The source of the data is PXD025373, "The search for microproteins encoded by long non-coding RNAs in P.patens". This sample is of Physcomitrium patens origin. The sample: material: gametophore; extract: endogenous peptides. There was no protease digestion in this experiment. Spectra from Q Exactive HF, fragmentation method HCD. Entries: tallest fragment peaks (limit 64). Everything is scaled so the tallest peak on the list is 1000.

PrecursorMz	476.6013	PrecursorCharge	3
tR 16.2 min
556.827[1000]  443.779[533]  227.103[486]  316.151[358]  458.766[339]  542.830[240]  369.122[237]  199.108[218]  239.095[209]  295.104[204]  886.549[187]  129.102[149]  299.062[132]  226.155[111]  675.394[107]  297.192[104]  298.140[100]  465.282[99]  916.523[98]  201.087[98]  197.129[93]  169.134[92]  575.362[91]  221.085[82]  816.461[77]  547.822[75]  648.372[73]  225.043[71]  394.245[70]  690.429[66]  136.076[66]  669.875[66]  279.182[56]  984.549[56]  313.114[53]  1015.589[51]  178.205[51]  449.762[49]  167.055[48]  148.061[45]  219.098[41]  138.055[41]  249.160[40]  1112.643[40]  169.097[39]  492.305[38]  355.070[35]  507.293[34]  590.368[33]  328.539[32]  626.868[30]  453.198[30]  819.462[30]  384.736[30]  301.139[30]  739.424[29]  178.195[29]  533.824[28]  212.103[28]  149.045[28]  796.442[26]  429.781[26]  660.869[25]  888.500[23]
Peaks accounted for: y2 219.098 | y3 316.151 | b2 226.155 | b3 297.192 | b4 394.245 | b5 465.282 | b7 690.429 | b9 886.549 | b9++ 443.779 | b10++ 492.305 | b11 1112.643 | b11++ 556.827 | b13++ 669.875 | y2-H2O 201.087 | y3-H2O 298.140 | b3-H2O 279.182 | b11-H2O++ 547.822 | b13-H2O++ 660.869 | internal PA 169.097 | internal PV-CO 169.134 | internal PV 197.129 | internal PE-CO 199.108 | internal PE 227.103 | internal PEPE 453.198 | internal PAPKPV 590.368 | internal PKPVPE 648.372
Ranked matches:
  KPAPAPKPVPEPEA (0.99)
PTMs: none
Chemical formula: C66H106N16O19
Calculated monoisotopic mass: 1426.7820 Da
Backbone bonds with an ion: 10 of 13
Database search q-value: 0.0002
Source protein: EF1Bgamma class glutathione S-transferase (EF1Bgamma4, A9T682)
Taxon: Physcomitrium patens
Measured neutral mass: 1426.782 Da